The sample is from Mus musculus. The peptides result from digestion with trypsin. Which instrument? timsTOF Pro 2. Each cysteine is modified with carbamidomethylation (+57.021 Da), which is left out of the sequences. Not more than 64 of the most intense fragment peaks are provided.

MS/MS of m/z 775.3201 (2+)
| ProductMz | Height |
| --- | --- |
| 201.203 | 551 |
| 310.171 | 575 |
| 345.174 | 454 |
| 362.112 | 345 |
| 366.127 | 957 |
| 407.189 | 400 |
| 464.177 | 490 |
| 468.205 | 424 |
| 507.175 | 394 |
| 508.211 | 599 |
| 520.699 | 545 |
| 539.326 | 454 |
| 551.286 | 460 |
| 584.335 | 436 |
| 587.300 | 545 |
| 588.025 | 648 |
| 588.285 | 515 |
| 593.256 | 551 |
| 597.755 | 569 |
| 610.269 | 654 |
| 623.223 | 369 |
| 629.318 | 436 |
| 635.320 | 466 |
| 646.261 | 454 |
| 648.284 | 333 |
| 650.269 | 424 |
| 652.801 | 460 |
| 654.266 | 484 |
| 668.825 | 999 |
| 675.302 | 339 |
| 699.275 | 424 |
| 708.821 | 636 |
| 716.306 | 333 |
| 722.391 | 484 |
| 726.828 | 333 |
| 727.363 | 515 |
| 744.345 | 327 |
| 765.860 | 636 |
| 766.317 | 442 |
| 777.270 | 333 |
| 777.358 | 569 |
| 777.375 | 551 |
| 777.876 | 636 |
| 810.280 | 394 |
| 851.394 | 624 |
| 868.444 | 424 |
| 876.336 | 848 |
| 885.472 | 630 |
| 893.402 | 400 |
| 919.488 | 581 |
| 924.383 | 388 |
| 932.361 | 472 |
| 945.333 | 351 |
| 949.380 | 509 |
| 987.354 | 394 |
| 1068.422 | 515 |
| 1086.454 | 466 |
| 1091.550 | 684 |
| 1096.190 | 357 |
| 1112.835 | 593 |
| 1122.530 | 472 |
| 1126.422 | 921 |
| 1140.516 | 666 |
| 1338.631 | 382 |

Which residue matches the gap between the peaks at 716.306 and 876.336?
The spacing of 160.030 matches cysteine (C) with carbamidomethylation, whose residue mass is 160.031.

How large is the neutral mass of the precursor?
Mass (neutral) 1548.626 Da, computed as (m/z − 1.00728) × 2.

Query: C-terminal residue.
K = lysine.

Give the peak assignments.
* 310.171 = y_2 +YK
* 650.269 = y_10^2
* 366.127 = b_3 +YSD
* 716.306 = b_6 +VHN
* 876.336 = b_7 +C
* 1126.422 = b_9 +SY
* 407.189 = y_3-NH3
* 1068.422 = y_8-NH3
* 699.275 = b_6-NH3
* 945.333 = b_8-H2O
* 766.317 = parent-H2O^2

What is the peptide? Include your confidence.
* YSDVHNCSYNYK (almost certain)

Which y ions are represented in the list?
y2 and y10.